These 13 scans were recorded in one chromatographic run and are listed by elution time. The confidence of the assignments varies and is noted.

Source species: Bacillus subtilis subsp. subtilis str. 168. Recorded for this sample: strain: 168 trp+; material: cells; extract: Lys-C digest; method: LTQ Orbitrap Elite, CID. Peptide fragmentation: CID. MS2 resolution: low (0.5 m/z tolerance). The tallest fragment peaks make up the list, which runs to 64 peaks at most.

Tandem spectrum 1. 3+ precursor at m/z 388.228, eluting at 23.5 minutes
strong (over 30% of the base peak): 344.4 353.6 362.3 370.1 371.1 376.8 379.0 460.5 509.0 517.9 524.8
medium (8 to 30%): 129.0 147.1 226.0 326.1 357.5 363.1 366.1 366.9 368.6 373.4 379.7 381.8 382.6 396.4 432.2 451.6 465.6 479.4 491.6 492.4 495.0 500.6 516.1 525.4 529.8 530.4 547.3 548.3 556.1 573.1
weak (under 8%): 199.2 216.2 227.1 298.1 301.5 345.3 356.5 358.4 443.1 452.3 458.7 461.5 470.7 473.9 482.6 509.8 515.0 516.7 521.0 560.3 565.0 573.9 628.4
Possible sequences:
1) [Carbamyl]-SLEFLRRAK (0.90)
Ion assignments: [(460.5, "y7++"), (509.0, "b8++"), (373.4, "b3"), (530.4, "y4"), (226.0, "b2-H2O"), (147.1, "y1"), (216.2, "a2")]

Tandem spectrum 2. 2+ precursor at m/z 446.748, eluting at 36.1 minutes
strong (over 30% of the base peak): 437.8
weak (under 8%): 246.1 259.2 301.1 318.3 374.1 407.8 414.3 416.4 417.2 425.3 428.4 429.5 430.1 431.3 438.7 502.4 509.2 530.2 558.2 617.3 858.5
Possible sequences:
1) QFDAIK[Carbamyl]K (0.50)
2) QFDAIKK[Carbamyl] (0.40)
The doubt is over which residue is modified.
Ion assignments under the best match: [(437.8, "prec-H2O++"), (558.2, "b5-NH3"), (301.1, "y2-NH3"), (318.3, "y2"), (431.3, "y3"), (617.3, "y5"), (259.2, "b2-NH3")]

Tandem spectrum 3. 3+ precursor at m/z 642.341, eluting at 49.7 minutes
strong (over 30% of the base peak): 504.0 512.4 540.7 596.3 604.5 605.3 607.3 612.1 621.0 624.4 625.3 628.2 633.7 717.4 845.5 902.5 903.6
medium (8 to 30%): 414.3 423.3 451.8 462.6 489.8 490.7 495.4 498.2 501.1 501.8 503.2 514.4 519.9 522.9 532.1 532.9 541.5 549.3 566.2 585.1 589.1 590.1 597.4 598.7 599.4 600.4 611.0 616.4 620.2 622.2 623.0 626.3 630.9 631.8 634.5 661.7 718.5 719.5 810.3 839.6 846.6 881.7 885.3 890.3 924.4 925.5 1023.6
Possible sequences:
1) LATHSK[Carbamyl]ENVGQIDQITK (0.60)
2) [Carbamyl]-LATHSKENVGQIDQITK (0.20)
The doubt is over which residue is modified.
Ion assignments under the best match: [(604.5, "y5"), (902.5, "y8"), (512.4, "b9++"), (717.4, "y6"), (903.6, "y8 iso1"), (540.7, "b10++"), (845.5, "y7"), (605.3, "y5 iso1"), (718.5, "y6 iso1"), (890.3, "b16++"), (839.6, "b15++"), (1023.6, "b9"), (661.7, "b12++"), (846.6, "y7 iso1"), (924.4, "b8"), (451.8, "y8++"), (423.3, "b4")]

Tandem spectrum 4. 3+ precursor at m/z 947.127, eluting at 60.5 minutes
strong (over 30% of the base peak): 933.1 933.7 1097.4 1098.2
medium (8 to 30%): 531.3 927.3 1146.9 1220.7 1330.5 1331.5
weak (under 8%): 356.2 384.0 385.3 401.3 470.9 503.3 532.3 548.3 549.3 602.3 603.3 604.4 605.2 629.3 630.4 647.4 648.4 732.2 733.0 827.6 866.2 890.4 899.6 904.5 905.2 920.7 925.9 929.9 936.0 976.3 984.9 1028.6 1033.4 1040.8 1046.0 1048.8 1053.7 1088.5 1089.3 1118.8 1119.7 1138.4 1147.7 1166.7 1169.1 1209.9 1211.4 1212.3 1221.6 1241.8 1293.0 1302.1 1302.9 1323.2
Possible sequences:
1) [Carbamyl]-HGYFVPQQFNNPSNPEIHRQTTGK (0.80)
Ion assignments: [(1097.4, "y19++"), (1330.5, "y23++"), (1146.9, "y20++"), (531.3, "b4-NH3"), (920.7, "y16++"), (647.4, "b5"), (733.0, "y13++"), (548.3, "b4"), (532.3, "b4-NH3 iso1"), (827.6, "y7"), (629.3, "b5-H2O")]

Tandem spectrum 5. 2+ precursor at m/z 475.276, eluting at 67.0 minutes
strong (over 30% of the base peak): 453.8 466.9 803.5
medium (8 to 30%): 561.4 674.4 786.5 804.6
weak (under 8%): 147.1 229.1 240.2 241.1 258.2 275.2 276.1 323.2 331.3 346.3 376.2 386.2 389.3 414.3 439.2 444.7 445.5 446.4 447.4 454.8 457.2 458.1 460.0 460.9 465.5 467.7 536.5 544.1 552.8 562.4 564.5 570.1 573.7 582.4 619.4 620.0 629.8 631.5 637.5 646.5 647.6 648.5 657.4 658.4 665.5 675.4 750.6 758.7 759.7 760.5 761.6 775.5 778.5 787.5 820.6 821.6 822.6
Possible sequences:
1) [Carbamyl]-RITFLEK (0.85)
Ion assignments: [(803.5, "b6"), (674.4, "b5"), (804.6, "b6 iso1"), (786.5, "b6-NH3"), (561.4, "b4"), (258.2, "y2-H2O"), (675.4, "b5 iso1"), (619.4, "y5-H2O"), (147.1, "y1"), (646.5, "a5"), (657.4, "b5-NH3"), (389.3, "y3"), (787.5, "b6-NH3 iso1"), (750.6, "y6"), (562.4, "b4 iso1"), (276.1, "y2"), (637.5, "y5"), (536.5, "y4"), (414.3, "b3"), (658.4, "b5-NH3 iso1")]

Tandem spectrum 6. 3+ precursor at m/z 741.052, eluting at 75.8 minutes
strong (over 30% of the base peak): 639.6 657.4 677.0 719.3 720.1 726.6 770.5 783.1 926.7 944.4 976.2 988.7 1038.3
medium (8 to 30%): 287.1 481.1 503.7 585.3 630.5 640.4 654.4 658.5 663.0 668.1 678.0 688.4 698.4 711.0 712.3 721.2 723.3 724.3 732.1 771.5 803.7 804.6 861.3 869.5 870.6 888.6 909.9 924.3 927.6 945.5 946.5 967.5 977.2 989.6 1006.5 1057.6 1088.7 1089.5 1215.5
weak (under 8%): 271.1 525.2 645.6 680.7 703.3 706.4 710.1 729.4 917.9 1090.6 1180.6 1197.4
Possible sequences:
1) [Carbamidomethyl]-GGVVMDGRDIGTHVLPNAEVK (0.60)
Ion assignments: [(639.6, "y12++"), (726.6, "b14++"), (944.4, "b9"), (988.7, "b19++"), (657.4, "y6"), (677.0, "b13++"), (976.2, "y18++"), (770.5, "y7"), (926.7, "y17++"), (783.1, "b15++"), (1038.3, "b20++"), (869.5, "y8"), (945.5, "b9 iso1"), (668.1, "b13-H2O++"), (803.7, "y15++"), (771.5, "y7 iso1"), (861.3, "y16++"), (658.5, "y6 iso1"), (1215.5, "b12"), (870.6, "y8 iso1"), (888.6, "b17++"), (924.3, "b18++"), (1006.5, "y9"), (1057.6, "b10"), (703.3, "y20+++"), (271.1, "b3")]

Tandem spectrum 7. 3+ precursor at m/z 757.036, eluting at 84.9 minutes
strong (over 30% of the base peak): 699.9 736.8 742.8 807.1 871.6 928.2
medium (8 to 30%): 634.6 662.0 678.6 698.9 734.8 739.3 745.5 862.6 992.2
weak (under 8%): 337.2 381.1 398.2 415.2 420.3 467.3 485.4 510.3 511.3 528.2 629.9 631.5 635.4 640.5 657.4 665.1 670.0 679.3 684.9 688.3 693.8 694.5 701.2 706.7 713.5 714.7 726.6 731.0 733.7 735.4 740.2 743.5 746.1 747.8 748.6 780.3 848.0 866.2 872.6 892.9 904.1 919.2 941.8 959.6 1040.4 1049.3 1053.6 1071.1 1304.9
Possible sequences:
1) [Carbamyl]-ENKLESEENTFERSLTTAK (0.80)
Ion assignments: [(928.2, "y16++"), (871.6, "y15++"), (699.9, "y18+++"), (807.1, "y14++"), (634.6, "y11++"), (862.6, "y15-H2O++"), (698.9, "y12++"), (992.2, "y17++"), (662.0, "y17+++"), (511.3, "b4-NH3"), (657.4, "b5"), (510.3, "b4-H2O"), (398.2, "b3-NH3"), (420.3, "y4"), (528.2, "b4"), (415.2, "b3")]

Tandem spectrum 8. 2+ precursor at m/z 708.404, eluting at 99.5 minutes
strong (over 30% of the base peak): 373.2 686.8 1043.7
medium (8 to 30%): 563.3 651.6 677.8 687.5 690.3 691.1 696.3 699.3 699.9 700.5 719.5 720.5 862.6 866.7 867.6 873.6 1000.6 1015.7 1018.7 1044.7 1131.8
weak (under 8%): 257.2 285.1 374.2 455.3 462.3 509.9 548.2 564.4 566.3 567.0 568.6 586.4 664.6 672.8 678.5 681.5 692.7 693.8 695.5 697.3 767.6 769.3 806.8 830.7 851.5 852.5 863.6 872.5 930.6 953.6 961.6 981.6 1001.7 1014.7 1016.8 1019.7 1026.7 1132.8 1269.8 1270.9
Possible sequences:
1) [Carbamyl]-AGILGVGRYIPEK (0.80)
Ion assignments: [(1043.7, "b10"), (373.2, "y3"), (1044.7, "b10 iso1"), (699.3, "prec-H2O++"), (1018.7, "y9"), (862.6, "y7"), (1015.7, "a10"), (1131.8, "y10"), (1000.6, "y9-H2O"), (651.6, "y12++"), (285.1, "b3"), (1269.8, "b12"), (1019.7, "y9 iso1"), (930.6, "b9"), (566.3, "y10++"), (455.3, "b5"), (863.6, "y7 iso1"), (961.6, "y8"), (1270.9, "b12 iso1"), (374.2, "y3 iso1"), (257.2, "a3"), (1026.7, "b10-NH3"), (1132.8, "y10 iso1"), (767.6, "b8"), (509.9, "y9++")]

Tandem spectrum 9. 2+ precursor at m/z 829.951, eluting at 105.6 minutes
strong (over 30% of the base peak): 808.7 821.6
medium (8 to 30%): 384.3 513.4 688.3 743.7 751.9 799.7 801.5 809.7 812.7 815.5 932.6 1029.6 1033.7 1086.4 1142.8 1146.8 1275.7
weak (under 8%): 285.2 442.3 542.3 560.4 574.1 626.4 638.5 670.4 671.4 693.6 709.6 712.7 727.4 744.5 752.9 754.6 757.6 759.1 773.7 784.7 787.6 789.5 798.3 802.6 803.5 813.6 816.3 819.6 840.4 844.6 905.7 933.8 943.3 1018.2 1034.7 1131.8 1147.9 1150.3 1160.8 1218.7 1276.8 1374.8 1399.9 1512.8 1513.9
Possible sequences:
1) [Carbamyl]-LQVELTMIQQREK (0.90)
Ion assignments: [(688.3, "y5"), (1033.7, "y8"), (801.5, "y6"), (932.6, "y7"), (1146.8, "y9"), (751.9, "y12++"), (513.4, "b4"), (384.3, "b3"), (1275.7, "y10"), (802.6, "y6 iso1"), (1034.7, "y8 iso1"), (709.6, "b6-H2O"), (1512.8, "b12"), (560.4, "y4"), (670.4, "y5-H2O"), (727.4, "b6"), (1513.9, "b12 iso1"), (574.1, "y9++"), (285.2, "b2"), (1147.9, "y9 iso1"), (1276.8, "y10 iso1"), (638.5, "y10++"), (1374.8, "y11"), (626.4, "b5"), (840.4, "b7-H2O"), (933.8, "y7 iso1"), (542.3, "y4-H2O")]

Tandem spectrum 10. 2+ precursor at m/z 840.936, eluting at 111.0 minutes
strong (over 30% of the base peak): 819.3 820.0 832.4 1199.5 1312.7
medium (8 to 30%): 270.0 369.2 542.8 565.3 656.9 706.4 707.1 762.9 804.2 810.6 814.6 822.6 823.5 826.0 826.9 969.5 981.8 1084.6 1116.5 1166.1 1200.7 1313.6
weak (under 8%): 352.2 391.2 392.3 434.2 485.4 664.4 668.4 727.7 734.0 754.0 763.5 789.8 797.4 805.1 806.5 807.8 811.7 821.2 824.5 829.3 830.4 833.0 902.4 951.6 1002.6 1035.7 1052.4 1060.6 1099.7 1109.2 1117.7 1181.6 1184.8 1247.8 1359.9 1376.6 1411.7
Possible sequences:
1) [Carbamyl]-ILVIDDHPAVMEGTK (0.80)
Ion assignments: [(832.4, "y8"), (1199.5, "y11"), (1312.7, "y12"), (762.9, "y14++"), (656.9, "y12++"), (969.5, "y9"), (706.4, "y13++"), (1084.6, "y10"), (565.3, "y5"), (1313.6, "y12 iso1"), (369.2, "b3"), (270.0, "b2"), (1116.5, "b10"), (1200.7, "y11 iso1"), (542.8, "y10++"), (664.4, "y6"), (1411.7, "y13"), (1376.6, "b12"), (485.4, "y9++"), (1117.7, "b10 iso1"), (1247.8, "b11"), (1181.6, "y11-H2O"), (434.2, "y4")]

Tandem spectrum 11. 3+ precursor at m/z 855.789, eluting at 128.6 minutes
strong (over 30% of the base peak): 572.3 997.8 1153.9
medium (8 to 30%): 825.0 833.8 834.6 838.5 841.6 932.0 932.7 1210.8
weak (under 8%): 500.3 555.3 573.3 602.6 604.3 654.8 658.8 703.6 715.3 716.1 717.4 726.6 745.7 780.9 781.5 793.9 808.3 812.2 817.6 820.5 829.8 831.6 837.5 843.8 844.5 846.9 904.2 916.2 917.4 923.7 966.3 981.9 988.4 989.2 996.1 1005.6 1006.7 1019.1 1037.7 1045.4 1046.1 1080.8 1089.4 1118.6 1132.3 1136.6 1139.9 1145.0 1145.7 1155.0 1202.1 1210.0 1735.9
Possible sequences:
1) [Carbamyl]-GRTVDFRNTILIMTSNVGASELK (0.85)
Ion assignments: [(997.8, "y18++"), (572.3, "b5"), (1153.9, "b21++"), (932.0, "b16++"), (1136.6, "y11"), (555.3, "b5-NH3"), (573.3, "b5 iso1"), (831.6, "b14++"), (817.6, "y8"), (604.3, "y6"), (715.3, "b12++"), (658.8, "b11++"), (1005.6, "y10")]

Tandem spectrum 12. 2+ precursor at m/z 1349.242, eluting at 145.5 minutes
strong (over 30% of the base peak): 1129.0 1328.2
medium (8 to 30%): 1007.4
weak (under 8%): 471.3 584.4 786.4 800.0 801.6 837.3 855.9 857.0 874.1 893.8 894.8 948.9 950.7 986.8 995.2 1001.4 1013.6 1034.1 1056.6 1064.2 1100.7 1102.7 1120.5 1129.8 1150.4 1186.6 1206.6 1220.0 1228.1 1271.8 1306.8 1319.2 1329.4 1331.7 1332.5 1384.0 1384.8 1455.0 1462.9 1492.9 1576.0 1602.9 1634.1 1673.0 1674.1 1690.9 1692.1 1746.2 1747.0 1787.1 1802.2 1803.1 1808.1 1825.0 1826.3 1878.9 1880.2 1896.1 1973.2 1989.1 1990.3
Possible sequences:
1) [Carbamyl]-AVIDPAVGLQGYQAREIAFAINIPK (0.80)
Ion assignments: [(1129.0, "y21++"), (1007.4, "b10"), (837.3, "y15-H2O++"), (995.2, "y18++"), (986.8, "y9"), (1878.9, "b18-NH3"), (1634.1, "y14"), (1808.1, "b17-NH3"), (1674.1, "y15-NH3")]

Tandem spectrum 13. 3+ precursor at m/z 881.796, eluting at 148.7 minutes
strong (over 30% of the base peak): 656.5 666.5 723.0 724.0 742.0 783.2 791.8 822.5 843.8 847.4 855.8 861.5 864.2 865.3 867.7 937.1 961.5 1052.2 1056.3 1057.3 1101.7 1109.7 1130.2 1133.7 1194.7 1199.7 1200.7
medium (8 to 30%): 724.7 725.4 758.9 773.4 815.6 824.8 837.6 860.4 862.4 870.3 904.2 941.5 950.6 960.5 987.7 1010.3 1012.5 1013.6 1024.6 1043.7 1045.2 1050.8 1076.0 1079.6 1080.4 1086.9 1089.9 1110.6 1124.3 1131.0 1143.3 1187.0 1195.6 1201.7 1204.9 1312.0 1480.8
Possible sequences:
1) [Carbamyl]-EVIFGIRPEDIHDELIVVESYK (0.75)
Ion assignments: [(723.0, "y12++"), (1199.7, "b10"), (1130.2, "y19++"), (1200.7, "b10 iso1"), (1194.7, "y10"), (783.2, "b13++"), (666.5, "y11++"), (847.4, "b14++"), (791.8, "y20+++"), (1010.3, "b17++"), (904.2, "b15++"), (837.6, "y7"), (1195.6, "y10 iso1"), (824.8, "y21+++"), (1187.0, "y20++"), (1124.3, "b19++"), (1079.6, "y9"), (950.6, "y8"), (960.5, "b16++"), (1050.8, "b18-H2O++")]